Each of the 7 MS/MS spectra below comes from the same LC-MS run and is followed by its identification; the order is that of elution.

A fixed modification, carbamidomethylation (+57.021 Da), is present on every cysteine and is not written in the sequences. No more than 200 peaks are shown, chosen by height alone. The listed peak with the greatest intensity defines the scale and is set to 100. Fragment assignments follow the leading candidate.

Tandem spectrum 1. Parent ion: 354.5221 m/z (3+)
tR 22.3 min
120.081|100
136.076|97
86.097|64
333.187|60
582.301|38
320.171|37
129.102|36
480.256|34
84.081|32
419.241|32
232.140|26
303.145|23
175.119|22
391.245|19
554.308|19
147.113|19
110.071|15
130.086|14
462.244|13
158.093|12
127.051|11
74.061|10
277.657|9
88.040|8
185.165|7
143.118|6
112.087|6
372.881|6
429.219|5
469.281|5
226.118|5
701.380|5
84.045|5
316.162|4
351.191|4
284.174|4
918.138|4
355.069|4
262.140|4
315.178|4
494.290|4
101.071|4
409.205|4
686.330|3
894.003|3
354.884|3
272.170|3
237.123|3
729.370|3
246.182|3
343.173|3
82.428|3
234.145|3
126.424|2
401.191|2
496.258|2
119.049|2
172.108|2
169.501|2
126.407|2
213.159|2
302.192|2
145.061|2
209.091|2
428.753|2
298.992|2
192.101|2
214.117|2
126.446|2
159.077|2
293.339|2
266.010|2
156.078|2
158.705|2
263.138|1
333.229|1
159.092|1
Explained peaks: 120.08 is immonium F; 136.08 is immonium Y; 333.19 is y3; 582.30 is b4; 320.17 is b2; 480.26 is y4; 419.24 is b3; 232.14 is y2; 303.15 is b2-NH3; 175.12 is y1; 391.25 is a3; 554.31 is a4; 462.24 is y4-H2O; 158.09 is y1-NH3; 74.06 is immonium T; 112.09 is immonium R-NH3; 701.38 is a5; 316.16 is y3-NH3; 315.18 is y3-H2O; 729.37 is b5; 159.08 is TG internal; 263.14 is VY internal
Leading candidate: YRVYFTGR (confidence 99%)
Protein's organism: Sordaria macrospora; Order not fixed by the main ion series: Y1-R2

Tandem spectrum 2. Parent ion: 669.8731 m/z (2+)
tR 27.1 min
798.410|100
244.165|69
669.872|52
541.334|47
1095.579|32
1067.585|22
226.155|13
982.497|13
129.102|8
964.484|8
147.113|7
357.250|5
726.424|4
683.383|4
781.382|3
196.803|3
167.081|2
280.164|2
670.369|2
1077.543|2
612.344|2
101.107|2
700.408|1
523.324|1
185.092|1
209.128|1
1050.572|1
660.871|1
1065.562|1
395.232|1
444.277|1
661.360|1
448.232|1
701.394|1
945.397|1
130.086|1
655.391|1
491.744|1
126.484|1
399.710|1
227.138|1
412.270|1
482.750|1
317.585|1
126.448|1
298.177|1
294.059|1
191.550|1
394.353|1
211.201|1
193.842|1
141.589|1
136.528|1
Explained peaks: 798.41 is b8; 244.17 is y2; 669.87 is precursor++; 541.33 is y5; 1095.58 is b11; 1067.59 is a11; 226.16 is y2-H2O; 982.50 is b10; 129.10 is y1-H2O; 964.48 is b10-H2O; 147.11 is y1; 357.25 is y3; 683.38 is b7; 781.38 is b8-NH3; 167.08 is PS-H2O internal; 280.16 is PSL-H2O internal; 670.37 is precursor++ isotope; 612.34 is b6; 101.11 is immonium K; 523.32 is y5-H2O; 185.09 is PS internal; 660.87 is precursor-H2O++; 395.23 is PSLP internal; 444.28 is y4; 661.36 is precursor-NH3++; 448.23 is b9++; 130.09 is y1-NH3; 655.39 is a7; 399.71 is b8++; 227.14 is y2-NH3; 412.27 is b4; 482.75 is b10-H2O++; 298.18 is PSL internal
Leading candidate: RAALEAADPSLPK (confidence 99%)
Protein's organism: Sordaria macrospora; Order not fixed by the main ion series: R1-L4, E5-A6

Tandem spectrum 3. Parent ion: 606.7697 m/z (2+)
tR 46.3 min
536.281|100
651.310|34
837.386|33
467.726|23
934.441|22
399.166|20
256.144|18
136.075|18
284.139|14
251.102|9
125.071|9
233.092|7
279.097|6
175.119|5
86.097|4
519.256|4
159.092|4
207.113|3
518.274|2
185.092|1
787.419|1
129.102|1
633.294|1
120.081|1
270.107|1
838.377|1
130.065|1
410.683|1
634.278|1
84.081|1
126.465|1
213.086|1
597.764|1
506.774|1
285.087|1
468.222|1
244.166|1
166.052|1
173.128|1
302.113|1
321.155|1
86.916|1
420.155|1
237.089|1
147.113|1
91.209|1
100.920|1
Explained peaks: 536.28 is y4; 651.31 is y5; 837.39 is y6; 467.73 is y7++; 934.44 is y7; 399.17 is DPW internal; 256.14 is PW-CO internal; 136.08 is immonium Y; 284.14 is PW internal; 251.10 is a2; 279.10 is b2; 175.12 is y1; 519.26 is y4-NH3; 159.09 is immonium W; 518.27 is y4-H2O; 185.09 is DP-CO internal; 633.29 is y5-H2O; 410.68 is y6-NH3++; 634.28 is y5-NH3; 213.09 is DP internal; 597.76 is precursor-H2O++; 302.11 is WD internal; 321.16 is y2-NH3
Leading candidate: YDPWDPTYR (confidence 99%)
Protein's organism: Sordaria macrospora; Order not fixed by the main ion series: Y1-D2, P6-Y8

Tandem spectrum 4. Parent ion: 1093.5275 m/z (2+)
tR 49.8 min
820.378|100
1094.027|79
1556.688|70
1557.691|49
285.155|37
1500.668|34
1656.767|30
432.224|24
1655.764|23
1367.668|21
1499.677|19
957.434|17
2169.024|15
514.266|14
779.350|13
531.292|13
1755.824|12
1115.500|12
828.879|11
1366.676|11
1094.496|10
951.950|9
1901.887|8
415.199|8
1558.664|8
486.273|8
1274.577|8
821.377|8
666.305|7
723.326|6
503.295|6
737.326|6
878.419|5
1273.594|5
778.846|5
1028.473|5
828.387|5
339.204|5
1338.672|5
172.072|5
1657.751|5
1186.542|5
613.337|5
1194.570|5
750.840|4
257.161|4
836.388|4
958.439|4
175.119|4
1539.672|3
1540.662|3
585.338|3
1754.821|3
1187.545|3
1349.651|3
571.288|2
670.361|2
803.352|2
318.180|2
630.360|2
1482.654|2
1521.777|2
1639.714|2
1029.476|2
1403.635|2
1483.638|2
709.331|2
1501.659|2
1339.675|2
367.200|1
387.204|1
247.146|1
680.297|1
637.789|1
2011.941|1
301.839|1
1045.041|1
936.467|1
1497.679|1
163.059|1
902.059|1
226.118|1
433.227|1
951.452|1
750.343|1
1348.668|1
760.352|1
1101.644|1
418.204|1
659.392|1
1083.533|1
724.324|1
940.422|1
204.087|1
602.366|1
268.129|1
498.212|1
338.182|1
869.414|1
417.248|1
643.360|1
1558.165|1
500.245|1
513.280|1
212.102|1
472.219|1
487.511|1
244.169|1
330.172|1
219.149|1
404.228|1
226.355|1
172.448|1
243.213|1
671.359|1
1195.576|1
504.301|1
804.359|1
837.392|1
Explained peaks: 820.38 is y7; 1556.69 is y15; 1557.69 is y15 isotope; 285.16 is b3; 1656.77 is y16 isotope; 432.22 is b4; 1655.76 is y16; 1499.68 is y14; 957.43 is y8; 514.27 is b5-NH3; 531.29 is b5; 1115.50 is y10; 1366.68 is b14; 1901.89 is y18; 415.20 is b4-NH3; 821.38 is y7 isotope; 666.31 is y5; 723.33 is y6; 503.30 is a5; 778.85 is y15++; 1028.47 is y9; 828.39 is y16++; 1338.67 is a14; 172.07 is b2; 1186.54 is y11; 613.34 is b6-NH3; 257.16 is a3; 958.44 is y8 isotope; 175.12 is y1; 1539.67 is y15-NH3; 1754.82 is y17; 1187.55 is y11 isotope; 1349.65 is b14-NH3; 670.36 is b7-NH3; 803.35 is y7-NH3; 318.18 is GLF internal; 630.36 is b6; 1482.65 is y14-NH3; 1029.48 is y9 isotope; 1339.68 is a14 isotope; 247.15 is FV internal; 2011.94 is b20; 226.12 is GPA internal; 433.23 is b4 isotope; 951.45 is y18++; 750.34 is y14++; 1348.67 is b14-H2O; 724.32 is y6 isotope; 940.42 is y8-NH3; 602.37 is a6; 268.13 is b3-NH3; 498.21 is y3; 338.18 is y2; 869.41 is y17-NH3++; 417.25 is GLFV internal; 513.28 is b5-H2O; 219.15 is FV-CO internal; 404.23 is a4; 671.36 is b7-NH3 isotope; 504.30 is a5 isotope; 804.36 is y7-NH3 isotope
Leading candidate: NGLFVVGPESASAHPGPACYR (confidence 99%)
Protein's organism: Sordaria macrospora; Order not fixed by the main ion series: N1-G2, P8-S10, P17-A18

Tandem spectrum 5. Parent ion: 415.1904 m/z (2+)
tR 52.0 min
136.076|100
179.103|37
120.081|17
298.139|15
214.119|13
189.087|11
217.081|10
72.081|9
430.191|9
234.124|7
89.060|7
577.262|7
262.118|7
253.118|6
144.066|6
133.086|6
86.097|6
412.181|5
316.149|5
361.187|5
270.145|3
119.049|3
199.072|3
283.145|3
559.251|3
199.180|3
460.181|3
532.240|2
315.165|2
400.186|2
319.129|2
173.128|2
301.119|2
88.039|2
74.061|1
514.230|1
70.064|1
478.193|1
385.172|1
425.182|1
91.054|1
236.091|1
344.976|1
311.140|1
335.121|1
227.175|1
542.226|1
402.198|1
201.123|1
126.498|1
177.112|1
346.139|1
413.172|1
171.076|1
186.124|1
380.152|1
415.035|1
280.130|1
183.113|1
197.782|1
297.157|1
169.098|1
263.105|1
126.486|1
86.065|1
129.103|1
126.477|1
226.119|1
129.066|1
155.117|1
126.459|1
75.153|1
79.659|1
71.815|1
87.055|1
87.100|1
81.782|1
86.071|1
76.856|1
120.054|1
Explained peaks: 136.08 is immonium Y; 120.08 is immonium F; 298.14 is b3-H2O; 214.12 is VN internal; 189.09 is a2; 217.08 is b2; 72.08 is immonium V; 430.19 is b4; 234.12 is NF-CO internal; 577.26 is b5; 262.12 is NF internal; 253.12 is y2; 412.18 is b4-H2O; 316.15 is b3; 361.19 is VNF internal; 199.07 is b2-H2O; 283.15 is FY-CO internal; 559.25 is b5-H2O; 315.17 is TVN internal; 400.19 is y3; 173.13 is TV-CO internal; 88.04 is a1; 74.06 is immonium T; 514.23 is y4; 425.18 is NFY internal; 311.14 is FY internal; 402.20 is a4; 201.12 is TV internal; 413.17 is b4-NH3; 186.12 is VN-CO internal; 183.11 is TV-H2O internal; 297.16 is TVN-H2O internal; 87.06 is immonium N
Leading candidate: DTVNFYA (confidence 98%)
Protein's organism: Sordaria macrospora; Order not fixed by the main ion series: D1-T2, Y6-A7

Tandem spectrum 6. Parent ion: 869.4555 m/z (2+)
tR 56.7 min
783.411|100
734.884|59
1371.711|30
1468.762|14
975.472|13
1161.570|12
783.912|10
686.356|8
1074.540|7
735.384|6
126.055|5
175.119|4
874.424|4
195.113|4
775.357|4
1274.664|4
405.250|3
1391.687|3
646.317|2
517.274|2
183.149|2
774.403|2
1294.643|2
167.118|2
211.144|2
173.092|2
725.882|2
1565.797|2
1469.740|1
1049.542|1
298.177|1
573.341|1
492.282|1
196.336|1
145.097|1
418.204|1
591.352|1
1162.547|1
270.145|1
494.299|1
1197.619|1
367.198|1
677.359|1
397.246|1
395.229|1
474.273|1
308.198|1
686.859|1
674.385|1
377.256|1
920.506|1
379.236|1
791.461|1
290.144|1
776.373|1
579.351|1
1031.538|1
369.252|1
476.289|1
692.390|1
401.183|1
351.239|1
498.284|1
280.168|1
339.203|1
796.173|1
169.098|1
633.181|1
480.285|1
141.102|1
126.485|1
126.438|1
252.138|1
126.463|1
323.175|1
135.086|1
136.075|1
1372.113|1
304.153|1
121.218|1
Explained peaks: 783.41 is y14++; 734.88 is y13++; 1371.71 is y12; 1468.76 is y13; 975.47 is y8; 1161.57 is y10; 783.91 is y14++ isotope; 686.36 is y12++; 1074.54 is y9; 735.38 is y13++ isotope; 175.12 is y1; 874.42 is y7; 195.11 is PP internal; 775.36 is y6; 1274.66 is y11; 405.25 is PPPL internal; 646.32 is y5; 517.27 is y4; 183.15 is PL-CO internal; 774.40 is y14-H2O++; 167.12 is PP-CO internal; 211.14 is PL internal; 173.09 is b2; 725.88 is y13-H2O++; 298.18 is PLS internal; 492.28 is PPPLS internal; 145.10 is a2; 418.20 is y3; 591.35 is PPPLSV internal; 270.15 is b3; 494.30 is PPLSV internal; 367.20 is b4; 677.36 is y12-H2O++; 397.25 is PLSV internal; 395.23 is PPLS internal; 308.20 is PPL internal; 686.86 is y12++ isotope; 290.14 is y2; 280.17 is PLS-H2O internal; 339.20 is a4; 169.10 is AP internal; 141.10 is AP-CO internal
Leading candidate: TAPPPLSVTVEEVQDR (confidence 99%)
Protein's organism: Sordaria macrospora; Order not fixed by the main ion series: T1-A2

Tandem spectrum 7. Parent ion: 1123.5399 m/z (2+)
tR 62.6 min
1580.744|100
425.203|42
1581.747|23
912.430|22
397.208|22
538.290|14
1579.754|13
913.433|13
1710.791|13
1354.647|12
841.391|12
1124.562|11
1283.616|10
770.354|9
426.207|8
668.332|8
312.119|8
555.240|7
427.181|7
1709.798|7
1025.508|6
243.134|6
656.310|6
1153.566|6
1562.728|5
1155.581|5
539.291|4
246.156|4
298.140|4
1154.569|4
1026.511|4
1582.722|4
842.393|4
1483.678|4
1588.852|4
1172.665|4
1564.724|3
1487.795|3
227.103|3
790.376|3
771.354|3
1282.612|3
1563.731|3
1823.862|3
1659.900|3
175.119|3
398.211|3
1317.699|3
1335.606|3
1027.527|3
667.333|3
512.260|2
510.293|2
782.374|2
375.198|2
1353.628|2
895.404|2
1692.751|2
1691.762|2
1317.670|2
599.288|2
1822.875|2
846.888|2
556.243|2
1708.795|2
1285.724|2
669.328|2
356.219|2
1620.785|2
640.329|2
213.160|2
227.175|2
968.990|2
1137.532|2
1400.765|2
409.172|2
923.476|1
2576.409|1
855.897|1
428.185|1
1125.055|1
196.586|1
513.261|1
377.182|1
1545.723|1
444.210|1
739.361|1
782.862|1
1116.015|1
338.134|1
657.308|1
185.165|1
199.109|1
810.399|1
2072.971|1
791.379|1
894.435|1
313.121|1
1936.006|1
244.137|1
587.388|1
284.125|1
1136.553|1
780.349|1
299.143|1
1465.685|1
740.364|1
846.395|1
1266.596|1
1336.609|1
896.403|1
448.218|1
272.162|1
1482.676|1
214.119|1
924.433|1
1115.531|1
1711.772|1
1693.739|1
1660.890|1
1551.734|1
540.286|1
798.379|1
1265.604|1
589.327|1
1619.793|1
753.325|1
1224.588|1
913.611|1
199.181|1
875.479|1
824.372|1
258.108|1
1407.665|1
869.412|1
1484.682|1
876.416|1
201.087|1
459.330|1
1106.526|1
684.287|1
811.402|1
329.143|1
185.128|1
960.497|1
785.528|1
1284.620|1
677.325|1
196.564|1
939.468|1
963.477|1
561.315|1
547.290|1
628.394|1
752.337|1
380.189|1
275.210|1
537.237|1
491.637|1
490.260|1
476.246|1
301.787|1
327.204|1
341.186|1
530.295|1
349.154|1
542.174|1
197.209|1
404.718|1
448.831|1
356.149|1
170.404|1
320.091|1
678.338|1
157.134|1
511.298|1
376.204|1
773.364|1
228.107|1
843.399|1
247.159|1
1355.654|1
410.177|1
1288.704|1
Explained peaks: 425.20 is b4; 912.43 is y9; 397.21 is a4; 538.29 is b5; 1579.75 is y15; 913.43 is y9 isotope; 841.39 is y8; 770.35 is y7; 426.21 is b4 isotope; 668.33 is y13-H2O++; 312.12 is b3; 555.24 is PEAEQ internal; 427.18 is EPEA internal; 1025.51 is y10; 243.13 is LE internal; 656.31 is y6; 1153.57 is y11; 1562.73 is y15-NH3; 1155.58 is y11 2nd isotope; 539.29 is b5 isotope; 246.16 is y2; 298.14 is PEA internal; 1154.57 is y11 isotope; 1026.51 is y10 isotope; 842.39 is y8 isotope; 1564.72 is y15-NH3 2nd isotope; 227.10 is EP internal; 790.38 is y15++; 771.35 is y7 isotope; 1282.61 is y12; 1563.73 is y15-NH3 isotope; 175.12 is y1; 398.21 is a4 isotope; 667.33 is b6; 512.26 is y4; 510.29 is a5; 375.20 is y3; 895.40 is y9-NH3; 1692.75 is y16-NH3 isotope; 1691.76 is y16-NH3; 599.29 is y5; 556.24 is PEAEQ internal isotope; 1708.80 is y16; 356.22 is LLE internal; 227.18 is LL internal; 428.19 is EPEA internal isotope; 513.26 is y4 isotope; 657.31 is y6 isotope; 199.11 is EP-CO internal; 313.12 is b3 isotope; 244.14 is LE internal isotope; 284.13 is a3; 1136.55 is y11-NH3; 299.14 is PEA internal isotope; 846.40 is y16-NH3++; 896.40 is y9-NH3 isotope; 1482.68 is y14; 753.33 is y7-NH3; 199.18 is LL-CO internal; 824.37 is y8-NH3; 258.11 is EQ internal; 201.09 is EA internal; 329.14 is AEQ internal; 185.13 is AL internal; 677.33 is y13++; 752.34 is y7-H2O; 157.13 is AL-CO internal; 511.30 is a5 isotope; 376.20 is y3 isotope; 228.11 is EP internal isotope; 843.40 is y8 2nd isotope; 247.16 is y2 isotope
Leading candidate: [-17.0265]-QEALLEPEAEQIAANGSHEAR (confidence 99%)
Protein's organism: Sordaria macrospora; Order not fixed by the main ion series: Q1-A3

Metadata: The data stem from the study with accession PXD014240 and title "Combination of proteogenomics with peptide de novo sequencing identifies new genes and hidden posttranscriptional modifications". The sample analysed here came from Sordaria macrospora. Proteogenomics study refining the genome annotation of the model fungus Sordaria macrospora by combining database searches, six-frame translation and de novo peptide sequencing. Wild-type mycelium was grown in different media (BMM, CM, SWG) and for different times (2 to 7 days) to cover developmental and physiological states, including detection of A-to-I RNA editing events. Experimental condition: strain: R19027 (wild type); genotype: wild type; genome: PRJNA391581; material: mycelium; time: 7 days; medium: BMM liquid medium; method: trypsin digestion, pH 8. The digesting enzyme was trypsin.